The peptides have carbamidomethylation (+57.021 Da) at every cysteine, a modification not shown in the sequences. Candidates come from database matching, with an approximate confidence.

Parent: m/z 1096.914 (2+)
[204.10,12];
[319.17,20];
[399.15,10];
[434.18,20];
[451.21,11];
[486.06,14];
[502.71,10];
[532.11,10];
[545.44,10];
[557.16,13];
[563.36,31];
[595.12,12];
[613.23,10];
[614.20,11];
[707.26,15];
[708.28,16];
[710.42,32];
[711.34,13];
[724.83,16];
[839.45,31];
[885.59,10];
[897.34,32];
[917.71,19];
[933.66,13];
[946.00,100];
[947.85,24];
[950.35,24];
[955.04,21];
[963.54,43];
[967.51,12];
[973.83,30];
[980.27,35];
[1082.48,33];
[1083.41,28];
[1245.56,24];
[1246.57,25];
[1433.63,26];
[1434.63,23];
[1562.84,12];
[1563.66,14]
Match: GEDSNQEGMYDQEFEDDGK [99%]
Chemical formula: C88H125N23O41S | Calculated mass: 2191.8124 Da | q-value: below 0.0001 | Observed mass: 2191.813 Da
Annotation:
* 204.10 = y(2)
* 319.17 = y(3)
* 434.18 = y(4)
* 486.06 = b(5)-NH3
* 563.36 = y(5)
* 613.23 = b(6)-H2O
* 614.20 = b(6)-NH3
* 710.42 = y(6)
* 711.34 = y(6) M+1
* 839.45 = y(7)
* 950.35 = y(8)-NH3
* 967.51 = y(8)
* 1082.48 = y(9)
* 1083.41 = y(9) M+1
* 1245.56 = y(10)
* 1433.63 = y(12)
* 1434.63 = y(12) M+1
* 1562.84 = y(13)
* 1563.66 = y(13) M+1

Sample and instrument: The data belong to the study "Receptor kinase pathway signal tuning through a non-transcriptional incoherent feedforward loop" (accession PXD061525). Taxonomy: Arabidopsis thaliana. Conditions of this sample: treatment: CLE45 peptide; material: roots; dose: 20 nM; time: 3 h treatment; extract: anti-GFP immunoprecipitate, gel lane 15-250 kDa. The peptides result from digestion with trypsin. MS instrument: Orbitrap Fusion. Expect fragment mass errors of up to 0.5 m/z.